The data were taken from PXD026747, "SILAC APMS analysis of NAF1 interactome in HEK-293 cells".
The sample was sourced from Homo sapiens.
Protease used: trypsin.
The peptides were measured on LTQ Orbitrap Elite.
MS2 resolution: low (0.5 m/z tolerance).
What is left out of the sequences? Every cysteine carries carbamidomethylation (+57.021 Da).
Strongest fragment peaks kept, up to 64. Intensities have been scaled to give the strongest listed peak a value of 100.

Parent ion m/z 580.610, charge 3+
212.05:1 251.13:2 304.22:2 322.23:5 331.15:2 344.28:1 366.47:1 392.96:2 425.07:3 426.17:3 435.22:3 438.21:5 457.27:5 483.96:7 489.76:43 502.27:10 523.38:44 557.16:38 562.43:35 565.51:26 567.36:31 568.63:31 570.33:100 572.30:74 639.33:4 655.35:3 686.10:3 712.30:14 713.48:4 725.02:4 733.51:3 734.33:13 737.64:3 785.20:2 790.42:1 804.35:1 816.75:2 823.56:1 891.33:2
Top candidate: GDTPGHATPGHGGATSSAR[Label:13C(6)]
Probability: 85%
Could also be: something unlisted (15%)
Modified residues: a heavy SILAC label on R19 | Matched intensity: 32% | Protein match: Splicing factor 3B subunit 1 (SF3B1, O75533) | Organism: Homo sapiens | Measured neutral mass: 1738.808 Da
Peak annotations: 322.23 y3-NH3 | 425.07 y9^2 | 489.76 y16^3 | 502.27 y11^2 | 523.38 y17^3 | 565.51 b6 | 655.35 y7 | 712.30 y8 | 713.48 y8 iso1 | 725.02 y16-H2O^2 | 734.33 y16^2 | 891.33 b10